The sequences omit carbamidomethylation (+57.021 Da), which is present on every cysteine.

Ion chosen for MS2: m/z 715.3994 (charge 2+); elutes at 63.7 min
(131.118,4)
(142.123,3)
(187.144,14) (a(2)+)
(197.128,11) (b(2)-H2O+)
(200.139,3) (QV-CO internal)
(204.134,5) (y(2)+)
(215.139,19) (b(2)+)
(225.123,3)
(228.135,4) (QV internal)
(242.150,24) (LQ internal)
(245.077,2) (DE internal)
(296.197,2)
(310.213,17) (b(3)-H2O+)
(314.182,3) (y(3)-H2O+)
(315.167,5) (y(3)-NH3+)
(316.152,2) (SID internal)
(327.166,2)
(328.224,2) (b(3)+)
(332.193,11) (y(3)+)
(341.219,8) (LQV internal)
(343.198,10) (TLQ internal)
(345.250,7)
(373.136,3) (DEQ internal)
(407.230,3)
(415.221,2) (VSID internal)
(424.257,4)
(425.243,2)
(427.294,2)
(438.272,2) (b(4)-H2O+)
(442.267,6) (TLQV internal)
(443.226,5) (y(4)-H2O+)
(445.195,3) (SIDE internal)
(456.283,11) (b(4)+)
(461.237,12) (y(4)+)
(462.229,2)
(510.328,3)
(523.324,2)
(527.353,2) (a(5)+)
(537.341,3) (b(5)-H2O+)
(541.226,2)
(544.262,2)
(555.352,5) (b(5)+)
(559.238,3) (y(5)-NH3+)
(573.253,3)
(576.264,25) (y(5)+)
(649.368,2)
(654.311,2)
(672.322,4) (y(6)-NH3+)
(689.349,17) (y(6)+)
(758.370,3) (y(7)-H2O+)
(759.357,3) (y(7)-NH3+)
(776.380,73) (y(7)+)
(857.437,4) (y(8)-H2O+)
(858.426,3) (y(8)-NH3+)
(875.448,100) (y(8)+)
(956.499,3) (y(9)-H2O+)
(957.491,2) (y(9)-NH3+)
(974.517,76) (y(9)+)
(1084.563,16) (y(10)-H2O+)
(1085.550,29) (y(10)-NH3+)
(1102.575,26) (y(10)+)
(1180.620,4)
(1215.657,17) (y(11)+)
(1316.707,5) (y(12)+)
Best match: LTLQVVSIDEQGK
Confidence in the match: 0.99
Mods: none | Monoisotopic mass: 1428.7824 Da | Precursor error: +1.3 ppm | Explained intensity: 92%

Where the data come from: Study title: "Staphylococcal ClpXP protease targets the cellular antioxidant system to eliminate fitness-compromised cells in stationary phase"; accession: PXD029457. Species: Staphylococcus aureus. Digest: trypsin. The mass spectrometer was Orbitrap Fusion Lumos.